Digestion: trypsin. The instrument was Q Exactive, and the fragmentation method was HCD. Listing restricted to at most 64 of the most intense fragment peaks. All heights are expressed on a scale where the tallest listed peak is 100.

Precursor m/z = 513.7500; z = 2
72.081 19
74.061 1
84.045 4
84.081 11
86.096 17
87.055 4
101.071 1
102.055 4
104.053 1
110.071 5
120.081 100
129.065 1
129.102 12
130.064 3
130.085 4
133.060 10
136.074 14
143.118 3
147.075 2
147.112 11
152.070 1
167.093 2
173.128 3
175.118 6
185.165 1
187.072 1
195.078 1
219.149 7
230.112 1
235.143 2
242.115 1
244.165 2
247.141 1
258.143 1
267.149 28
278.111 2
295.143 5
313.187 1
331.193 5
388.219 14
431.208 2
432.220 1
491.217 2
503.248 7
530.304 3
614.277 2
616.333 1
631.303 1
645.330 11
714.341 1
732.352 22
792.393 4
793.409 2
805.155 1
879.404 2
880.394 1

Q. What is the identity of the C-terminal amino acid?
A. K (lysine).

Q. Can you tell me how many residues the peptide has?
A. A total of 9 residues.

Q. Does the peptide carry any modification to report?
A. No reportable modification.

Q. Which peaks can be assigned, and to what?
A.
y1 +K	147.112
y3 +PS	331.193
y4 +G	388.219
y5 +D	503.248
y6 +Q	631.303
y7 +T	732.352
y8 +F	879.404
b2 +FF	295.143
b8	880.394
y1-H2O	129.102
y1-NH3	130.085
y3-H2O	313.187
y6-NH3	614.277
y7-H2O	714.341
y8-H2O²⁺	431.208
a2	267.149
int TQ	230.112
int GPS	242.115
immonium T	74.061
immonium Q-NH3	84.045
immonium K-NH3	84.081
immonium Q	101.071
immonium F	120.081

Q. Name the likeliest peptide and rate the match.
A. FFTQDGPSK [0.90]

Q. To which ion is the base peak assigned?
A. mz=120.081; ion=immonium F; description=the immonium ion of phenylalanine

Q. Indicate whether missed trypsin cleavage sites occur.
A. None present.

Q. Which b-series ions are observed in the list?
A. b2 and b8.